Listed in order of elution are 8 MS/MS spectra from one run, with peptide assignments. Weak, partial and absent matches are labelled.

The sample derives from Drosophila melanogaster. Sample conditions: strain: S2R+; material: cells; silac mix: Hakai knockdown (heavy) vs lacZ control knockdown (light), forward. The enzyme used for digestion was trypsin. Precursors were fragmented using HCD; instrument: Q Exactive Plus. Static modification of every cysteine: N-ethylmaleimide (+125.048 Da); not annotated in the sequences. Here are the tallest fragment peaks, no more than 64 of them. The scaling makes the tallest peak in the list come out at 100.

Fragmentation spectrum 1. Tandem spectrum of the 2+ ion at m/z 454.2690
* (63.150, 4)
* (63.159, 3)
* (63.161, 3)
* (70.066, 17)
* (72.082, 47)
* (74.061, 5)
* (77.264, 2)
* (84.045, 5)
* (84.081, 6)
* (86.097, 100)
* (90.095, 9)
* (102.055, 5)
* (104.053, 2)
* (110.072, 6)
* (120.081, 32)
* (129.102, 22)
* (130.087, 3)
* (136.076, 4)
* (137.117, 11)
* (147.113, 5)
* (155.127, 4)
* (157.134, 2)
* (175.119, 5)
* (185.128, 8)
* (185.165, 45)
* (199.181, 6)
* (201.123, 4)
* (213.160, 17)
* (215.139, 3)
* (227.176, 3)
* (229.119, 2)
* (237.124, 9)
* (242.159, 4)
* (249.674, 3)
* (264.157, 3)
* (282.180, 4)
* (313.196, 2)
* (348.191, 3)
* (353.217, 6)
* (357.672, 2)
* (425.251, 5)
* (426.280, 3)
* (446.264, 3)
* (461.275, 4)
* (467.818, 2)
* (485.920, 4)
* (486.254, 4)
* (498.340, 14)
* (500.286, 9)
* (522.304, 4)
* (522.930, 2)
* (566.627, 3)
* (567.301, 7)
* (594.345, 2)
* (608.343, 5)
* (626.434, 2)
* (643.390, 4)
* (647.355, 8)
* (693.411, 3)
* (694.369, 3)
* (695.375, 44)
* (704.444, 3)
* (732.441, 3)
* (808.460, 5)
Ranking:
1) VLSFLYR(+10.01) (confidence 99%)
Molecular formula: C38[13C]6H68N6[15N]4O10
Share of listed intensity explained: 56%
Bond coverage: 6 of 6
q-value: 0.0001
Protein's organism: Drosophila melanogaster
Peak identities: [(72.082, "immonium V"), (86.097, "immonium L/I"), (120.081, "immonium F"), (136.076, "immonium Y"), (185.128, "y1"), (185.165, "a2"), (201.123, "internal-LS"), (213.160, "b2"), (282.180, "b3-H2O"), (348.191, "y2"), (461.275, "y3"), (608.343, "y4"), (695.375, "y5"), (808.460, "y6")]

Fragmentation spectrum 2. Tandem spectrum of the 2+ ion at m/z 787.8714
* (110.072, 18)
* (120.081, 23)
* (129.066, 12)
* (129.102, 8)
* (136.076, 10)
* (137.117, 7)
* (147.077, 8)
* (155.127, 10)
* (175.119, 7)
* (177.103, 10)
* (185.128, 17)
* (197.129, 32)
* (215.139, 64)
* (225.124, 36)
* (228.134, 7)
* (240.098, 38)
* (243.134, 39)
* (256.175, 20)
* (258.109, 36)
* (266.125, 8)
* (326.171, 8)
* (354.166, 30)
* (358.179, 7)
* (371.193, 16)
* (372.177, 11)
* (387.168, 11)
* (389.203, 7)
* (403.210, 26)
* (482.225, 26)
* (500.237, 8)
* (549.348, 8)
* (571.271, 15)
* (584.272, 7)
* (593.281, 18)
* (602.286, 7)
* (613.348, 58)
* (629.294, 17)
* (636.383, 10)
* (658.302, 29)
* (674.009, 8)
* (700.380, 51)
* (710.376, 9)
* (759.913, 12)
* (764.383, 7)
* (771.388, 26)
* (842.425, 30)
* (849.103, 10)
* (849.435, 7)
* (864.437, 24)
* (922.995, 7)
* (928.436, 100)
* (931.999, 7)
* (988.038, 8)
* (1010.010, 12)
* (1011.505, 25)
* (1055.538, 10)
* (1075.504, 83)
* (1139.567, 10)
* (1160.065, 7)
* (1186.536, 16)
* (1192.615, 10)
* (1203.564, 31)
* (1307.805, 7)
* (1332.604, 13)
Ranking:
1) ELEQFCSPIM(+15.99)TK(+8.01) (confidence 99%)
Molecular formula: C62[13C]6H107N13[15N]2O23S2
Share of listed intensity explained: 69%
Bond coverage: 9 of 11
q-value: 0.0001
Protein's organism: Drosophila melanogaster
Peak identities: [(120.081, "immonium F"), (137.117, "y1-H2O"), (155.127, "y1"), (215.139, "a2"), (225.124, "b2-H2O"), (240.098, "internal-EQ-H2O"), (243.134, "b2"), (256.175, "y2"), (258.109, "internal-EQ"), (354.166, "b3-H2O"), (358.179, "internal-PIM(+15.99)"), (371.193, "internal-LEQ"), (372.177, "b3"), (403.210, "y3"), (482.225, "b4-H2O"), (500.237, "b4"), (549.348, "y5-CH4SO"), (593.281, "y9-H2O 2+"), (602.286, "y9 2+"), (613.348, "y5"), (629.294, "b5-H2O"), (636.383, "y6-CH4SO"), (700.380, "y6"), (864.437, "y7-CH4SO"), (928.436, "y7"), (1011.505, "y8-CH4SO"), (1075.504, "y8"), (1139.567, "y9-CH4SO"), (1186.536, "y9-NH3"), (1203.564, "y9"), (1332.604, "y10")]

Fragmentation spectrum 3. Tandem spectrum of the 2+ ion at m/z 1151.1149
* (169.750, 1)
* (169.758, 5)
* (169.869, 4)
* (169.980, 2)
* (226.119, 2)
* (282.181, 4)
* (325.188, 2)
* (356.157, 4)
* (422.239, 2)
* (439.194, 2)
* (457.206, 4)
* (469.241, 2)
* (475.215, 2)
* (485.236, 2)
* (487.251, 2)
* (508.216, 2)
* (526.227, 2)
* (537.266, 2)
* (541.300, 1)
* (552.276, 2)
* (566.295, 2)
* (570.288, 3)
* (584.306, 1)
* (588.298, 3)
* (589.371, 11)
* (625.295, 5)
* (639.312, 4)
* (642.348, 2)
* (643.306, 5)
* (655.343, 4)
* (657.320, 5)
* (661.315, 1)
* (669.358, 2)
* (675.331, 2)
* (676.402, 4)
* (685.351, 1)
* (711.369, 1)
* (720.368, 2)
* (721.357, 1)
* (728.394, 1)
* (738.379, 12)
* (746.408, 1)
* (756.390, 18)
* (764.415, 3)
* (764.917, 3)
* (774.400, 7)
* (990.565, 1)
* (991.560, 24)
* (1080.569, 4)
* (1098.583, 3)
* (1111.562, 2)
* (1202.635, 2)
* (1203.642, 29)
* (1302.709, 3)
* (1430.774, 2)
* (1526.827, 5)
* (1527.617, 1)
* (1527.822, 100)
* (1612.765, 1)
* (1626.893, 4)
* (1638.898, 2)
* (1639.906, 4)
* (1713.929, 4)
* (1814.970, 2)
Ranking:
1) LSASGATSVPQVPDPFASPPLPR(+10.01) (confidence 99%)
Molecular formula: C97[13C]6H163N23[15N]4O32
Share of listed intensity explained: 73%
Bond coverage: 11 of 22
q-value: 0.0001
Protein's organism: Drosophila melanogaster
Peak identities: [(226.119, "internal-PQ"), (282.181, "y2"), (325.188, "internal-VPQ"), (422.239, "internal-PQVP"), (457.206, "internal-PDPF"), (469.241, "b6-H2O"), (487.251, "b6"), (537.266, "internal-PQVPD"), (570.288, "b7-H2O"), (588.298, "b7"), (589.371, "y5"), (657.320, "b8-H2O"), (675.331, "b8"), (676.402, "y6"), (746.408, "a9"), (756.390, "b9-H2O"), (764.415, "y14 2+"), (764.917, "y14 2+ 13C"), (774.400, "b9"), (991.560, "y9"), (1080.569, "b12-H2O"), (1098.583, "b12"), (1203.642, "y11"), (1302.709, "y12"), (1430.774, "y13"), (1527.822, "y14"), (1626.893, "y15"), (1713.929, "y16"), (1814.970, "y17")]

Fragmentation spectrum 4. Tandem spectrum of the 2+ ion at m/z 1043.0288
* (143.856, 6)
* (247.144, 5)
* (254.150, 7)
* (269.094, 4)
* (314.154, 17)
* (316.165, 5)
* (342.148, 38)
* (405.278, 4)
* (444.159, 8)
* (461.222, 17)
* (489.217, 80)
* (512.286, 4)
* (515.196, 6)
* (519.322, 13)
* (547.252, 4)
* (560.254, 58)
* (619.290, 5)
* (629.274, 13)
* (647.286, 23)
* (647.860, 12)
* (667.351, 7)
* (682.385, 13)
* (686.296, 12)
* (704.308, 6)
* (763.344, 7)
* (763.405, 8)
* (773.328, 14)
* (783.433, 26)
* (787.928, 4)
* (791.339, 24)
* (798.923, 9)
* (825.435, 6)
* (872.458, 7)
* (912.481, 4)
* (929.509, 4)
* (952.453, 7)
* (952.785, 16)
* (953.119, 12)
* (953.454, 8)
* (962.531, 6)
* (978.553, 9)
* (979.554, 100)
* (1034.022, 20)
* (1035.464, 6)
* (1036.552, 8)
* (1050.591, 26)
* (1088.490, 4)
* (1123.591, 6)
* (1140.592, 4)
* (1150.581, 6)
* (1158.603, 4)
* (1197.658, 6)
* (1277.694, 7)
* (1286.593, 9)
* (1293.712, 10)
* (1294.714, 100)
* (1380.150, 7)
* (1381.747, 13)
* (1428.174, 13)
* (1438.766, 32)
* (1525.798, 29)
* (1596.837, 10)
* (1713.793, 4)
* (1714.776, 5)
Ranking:
1) CIFASGSPFAPVTYNNK(+8.01)K(+8.01) (confidence 99%)
Molecular formula: C83[13C]12H141N19[15N]4O27S
Share of listed intensity explained: 80%
Bond coverage: 13 of 17
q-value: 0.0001
Peak identities: [(314.154, "a2"), (316.165, "internal-PFA"), (342.148, "b2"), (405.278, "y3"), (461.222, "a3"), (489.217, "b3"), (512.286, "internal-PFAPV"), (519.322, "y4"), (560.254, "b4"), (619.290, "a5"), (629.274, "b5-H2O"), (647.286, "b5"), (647.860, "y11 2+"), (682.385, "y5"), (686.296, "b6-H2O"), (704.308, "b6"), (763.344, "a7"), (763.405, "y14 2+"), (773.328, "b7-H2O"), (783.433, "y6"), (791.339, "b7"), (798.923, "y15 2+"), (872.458, "y16 2+"), (962.531, "y8-NH3"), (979.554, "y8"), (1034.022, "precursor-H2O 2+"), (1035.464, "b9"), (1050.591, "y9"), (1088.490, "b10-H2O"), (1197.658, "y10"), (1277.694, "y11-NH3"), (1294.714, "y11"), (1381.747, "y12"), (1438.766, "y13"), (1525.798, "y14"), (1596.837, "y15")]

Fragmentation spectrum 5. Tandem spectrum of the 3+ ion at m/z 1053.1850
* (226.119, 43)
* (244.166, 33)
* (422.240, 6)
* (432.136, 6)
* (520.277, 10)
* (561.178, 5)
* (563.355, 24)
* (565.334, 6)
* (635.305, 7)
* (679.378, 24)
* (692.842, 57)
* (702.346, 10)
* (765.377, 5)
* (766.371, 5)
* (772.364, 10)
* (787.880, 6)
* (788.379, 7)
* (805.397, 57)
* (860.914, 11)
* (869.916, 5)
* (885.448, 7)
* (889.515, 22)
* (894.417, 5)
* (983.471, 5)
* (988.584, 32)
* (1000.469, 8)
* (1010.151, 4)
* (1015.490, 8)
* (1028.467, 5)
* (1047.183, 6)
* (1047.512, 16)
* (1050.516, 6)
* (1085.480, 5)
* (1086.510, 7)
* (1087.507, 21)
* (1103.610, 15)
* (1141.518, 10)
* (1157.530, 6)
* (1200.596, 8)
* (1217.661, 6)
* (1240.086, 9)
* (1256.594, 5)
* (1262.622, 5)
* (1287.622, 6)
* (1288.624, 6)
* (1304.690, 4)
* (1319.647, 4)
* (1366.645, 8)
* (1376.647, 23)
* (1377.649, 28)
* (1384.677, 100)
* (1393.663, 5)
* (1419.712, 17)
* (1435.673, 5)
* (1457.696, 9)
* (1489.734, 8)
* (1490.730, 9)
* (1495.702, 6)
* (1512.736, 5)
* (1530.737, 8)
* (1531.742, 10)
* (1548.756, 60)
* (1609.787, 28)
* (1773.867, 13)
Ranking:
1) LP(+15.99)GPAINPIVDNSDEPQPSLSDLHDFEPK (confidence 70%)
2) another sequence or form (confidence 30%)
Peak identities: [(226.119, "internal-PQ"), (244.166, "y2"), (432.136, "internal-DNSD"), (520.277, "y4"), (565.334, "b6"), (635.305, "y5"), (679.378, "b7"), (692.842, "y12 2+"), (772.364, "y6"), (805.397, "y14 2+"), (860.914, "y15-H2O 2+"), (869.916, "y15 2+"), (885.448, "y7"), (889.515, "b9"), (988.584, "b10"), (1000.469, "y8"), (1015.490, "y28 3+"), (1047.183, "precursor-H2O 3+"), (1047.512, "precursor-NH3 3+"), (1085.480, "y19 2+"), (1087.507, "y9"), (1103.610, "b11"), (1200.596, "y10"), (1217.661, "b12"), (1240.086, "y22 2+"), (1287.622, "y11"), (1288.624, "y11 13C"), (1304.690, "b13"), (1319.647, "b25 2+"), (1384.677, "y12"), (1419.712, "b14"), (1457.696, "b27 2+"), (1495.702, "y13-NH3"), (1512.736, "y13"), (1530.737, "b15-H2O"), (1531.742, "b15-NH3"), (1548.756, "b15"), (1609.787, "y14"), (1773.867, "b17")]

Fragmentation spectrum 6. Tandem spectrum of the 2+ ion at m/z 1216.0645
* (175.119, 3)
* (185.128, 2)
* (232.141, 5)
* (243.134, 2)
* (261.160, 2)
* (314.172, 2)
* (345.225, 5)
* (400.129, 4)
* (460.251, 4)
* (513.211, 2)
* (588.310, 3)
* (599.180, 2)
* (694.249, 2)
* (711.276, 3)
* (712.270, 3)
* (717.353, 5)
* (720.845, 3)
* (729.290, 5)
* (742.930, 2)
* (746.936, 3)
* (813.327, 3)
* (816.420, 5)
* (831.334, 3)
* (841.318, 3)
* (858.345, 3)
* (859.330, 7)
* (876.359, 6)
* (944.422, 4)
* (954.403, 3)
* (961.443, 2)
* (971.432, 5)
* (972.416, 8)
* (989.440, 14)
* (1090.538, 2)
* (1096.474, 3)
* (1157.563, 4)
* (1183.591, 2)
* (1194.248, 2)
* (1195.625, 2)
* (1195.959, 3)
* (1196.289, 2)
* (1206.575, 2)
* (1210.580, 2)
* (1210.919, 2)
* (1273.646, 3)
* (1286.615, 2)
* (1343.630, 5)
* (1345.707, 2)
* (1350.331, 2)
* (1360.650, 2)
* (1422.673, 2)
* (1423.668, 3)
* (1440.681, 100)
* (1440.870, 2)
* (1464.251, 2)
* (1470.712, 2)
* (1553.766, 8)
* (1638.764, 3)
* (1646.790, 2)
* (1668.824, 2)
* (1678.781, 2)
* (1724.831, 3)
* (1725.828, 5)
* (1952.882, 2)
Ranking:
1) FLSECGNIPGECIVEQDIGR with an M+2 precursor (confidence 99%)
Molecular formula: C104H161N27O36S2
Share of listed intensity explained: 72%
Bond coverage: 15 of 19
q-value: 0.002
Protein's organism: Drosophila melanogaster
Peak identities: [(175.119, "y1"), (232.141, "y2"), (261.160, "b2"), (345.225, "y3"), (400.129, "internal-CGN"), (460.251, "y4"), (513.211, "internal-CGNI"), (588.310, "y5"), (717.353, "y6"), (720.845, "y12 2+"), (816.420, "y7"), (858.345, "b7-H2O"), (859.330, "b7-NH3"), (876.359, "b7"), (961.443, "a8"), (971.432, "b8-H2O"), (972.416, "b8-NH3"), (989.440, "b8"), (1157.563, "y9"), (1286.615, "y10"), (1343.630, "y11"), (1422.673, "y12-H2O"), (1423.668, "y12-H2O 13C"), (1440.681, "y12"), (1553.766, "y13"), (1724.831, "y15"), (1725.828, "y15 13C"), (1952.882, "y16")]

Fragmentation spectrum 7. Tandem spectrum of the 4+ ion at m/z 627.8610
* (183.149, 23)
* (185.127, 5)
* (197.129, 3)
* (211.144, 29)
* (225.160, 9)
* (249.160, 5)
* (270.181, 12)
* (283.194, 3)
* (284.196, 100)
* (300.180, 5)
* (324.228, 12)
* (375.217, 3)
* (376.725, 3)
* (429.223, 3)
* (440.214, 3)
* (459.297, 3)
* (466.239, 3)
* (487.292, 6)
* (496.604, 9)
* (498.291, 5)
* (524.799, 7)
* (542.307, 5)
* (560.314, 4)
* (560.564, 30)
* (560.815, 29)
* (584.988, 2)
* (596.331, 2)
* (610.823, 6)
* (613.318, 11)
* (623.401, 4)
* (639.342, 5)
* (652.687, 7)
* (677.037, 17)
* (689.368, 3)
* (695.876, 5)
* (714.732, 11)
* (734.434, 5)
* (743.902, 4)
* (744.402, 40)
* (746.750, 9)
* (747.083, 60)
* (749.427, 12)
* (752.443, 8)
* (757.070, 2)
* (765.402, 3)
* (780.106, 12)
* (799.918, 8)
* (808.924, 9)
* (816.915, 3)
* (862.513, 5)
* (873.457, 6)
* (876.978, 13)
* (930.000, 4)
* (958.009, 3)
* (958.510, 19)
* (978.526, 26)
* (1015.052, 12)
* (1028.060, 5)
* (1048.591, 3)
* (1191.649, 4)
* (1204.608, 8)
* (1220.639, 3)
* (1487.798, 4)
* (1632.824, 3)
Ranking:
1) GLVPLIYK(+8.01)EPGLGDWLK(+8.01)DVDVR(+10.01) (confidence 99%)
Molecular formula: C98[13C]18H184N20[15N]8O32
Share of listed intensity explained: 82%
Bond coverage: 17 of 21
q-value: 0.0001
Protein's organism: Drosophila melanogaster
Peak identities: [(183.149, "internal-PL-CO"), (185.127, "y1"), (197.129, "internal-VP"), (211.144, "internal-PL"), (270.181, "b3"), (284.196, "y2"), (300.180, "internal-YK(+8.01)"), (324.228, "internal-PLI"), (375.217, "y6 2+"), (429.223, "internal-YK(+8.01)E"), (440.214, "internal-PGLGD"), (466.239, "internal-K(+8.01)DVD"), (487.292, "internal-PLIY"), (496.604, "y13 3+"), (498.291, "y4"), (524.799, "y8 2+"), (542.307, "internal-IYK(+8.01)E"), (560.564, "y19 4+"), (560.815, "y19 4+ 13C"), (584.988, "y15 3+"), (610.823, "y10 2+"), (613.318, "y5"), (623.401, "internal-PLIYK(+8.01)"), (639.342, "y16 3+"), (677.037, "y17 3+"), (695.876, "y12 2+"), (714.732, "y18 3+"), (744.402, "y13 2+"), (747.083, "y19 3+"), (749.427, "y6"), (752.443, "internal-PLIYK(+8.01)E"), (780.106, "y20 3+"), (799.918, "y14-H2O 2+"), (808.924, "y14 2+"), (862.513, "y7"), (876.978, "y15 2+"), (958.510, "y16 2+"), (1015.052, "y17 2+"), (1048.591, "y8"), (1220.639, "y10"), (1487.798, "y13")]

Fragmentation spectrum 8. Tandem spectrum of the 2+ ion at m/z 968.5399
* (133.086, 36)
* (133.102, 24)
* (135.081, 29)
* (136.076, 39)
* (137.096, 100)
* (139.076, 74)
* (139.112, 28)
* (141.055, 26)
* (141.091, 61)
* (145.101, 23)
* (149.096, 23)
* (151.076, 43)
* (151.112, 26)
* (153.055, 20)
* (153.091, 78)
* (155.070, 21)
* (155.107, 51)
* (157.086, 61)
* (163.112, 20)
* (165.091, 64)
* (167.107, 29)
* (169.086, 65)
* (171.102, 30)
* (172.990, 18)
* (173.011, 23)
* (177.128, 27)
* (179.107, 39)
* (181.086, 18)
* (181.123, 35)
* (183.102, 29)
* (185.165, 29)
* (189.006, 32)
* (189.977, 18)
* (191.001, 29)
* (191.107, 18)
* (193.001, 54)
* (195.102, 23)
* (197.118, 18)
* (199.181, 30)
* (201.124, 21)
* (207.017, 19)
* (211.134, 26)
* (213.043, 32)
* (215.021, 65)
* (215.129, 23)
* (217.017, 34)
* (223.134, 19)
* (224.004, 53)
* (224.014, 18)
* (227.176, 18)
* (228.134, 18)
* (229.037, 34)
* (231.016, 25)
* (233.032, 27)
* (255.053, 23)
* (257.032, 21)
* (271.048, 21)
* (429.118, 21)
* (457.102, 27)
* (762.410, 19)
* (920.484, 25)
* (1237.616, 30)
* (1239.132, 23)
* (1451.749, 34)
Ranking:
1) SLVALGFDLVASGGTATSLR with an M+1 precursor (confidence 50%)
2) another sequence or form (confidence 50%)
Peak identities: [(201.124, "b2"), (762.410, "y8"), (920.484, "y10"), (1451.749, "y15")]